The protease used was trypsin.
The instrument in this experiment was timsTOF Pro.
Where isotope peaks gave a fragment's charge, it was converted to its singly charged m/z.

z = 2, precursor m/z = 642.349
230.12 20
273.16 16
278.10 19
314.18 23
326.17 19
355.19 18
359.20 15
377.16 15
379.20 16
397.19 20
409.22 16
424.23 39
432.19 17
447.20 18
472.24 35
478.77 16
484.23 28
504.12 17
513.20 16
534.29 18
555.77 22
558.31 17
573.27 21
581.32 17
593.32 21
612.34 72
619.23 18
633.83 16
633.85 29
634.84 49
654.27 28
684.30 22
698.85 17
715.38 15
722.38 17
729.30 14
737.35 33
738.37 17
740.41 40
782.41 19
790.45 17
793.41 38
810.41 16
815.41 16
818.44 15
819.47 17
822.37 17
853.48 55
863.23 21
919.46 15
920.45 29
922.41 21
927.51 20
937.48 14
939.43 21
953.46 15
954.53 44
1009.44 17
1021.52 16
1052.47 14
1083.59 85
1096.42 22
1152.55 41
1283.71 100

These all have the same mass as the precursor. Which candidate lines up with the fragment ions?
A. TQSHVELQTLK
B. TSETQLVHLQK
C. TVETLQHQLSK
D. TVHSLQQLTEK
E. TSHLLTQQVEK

Candidate C, TVETLQHQLSK.

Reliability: 99%
Identified fragments:
612.34 y5
740.41 y6
853.48 y7
954.53 y8
1083.59 y9
937.48 b8
722.38 y6-H2O
919.46 b8-H2O
920.45 b8-NH3
633.83 precursor-NH3^2+
472.24 internal ETLQ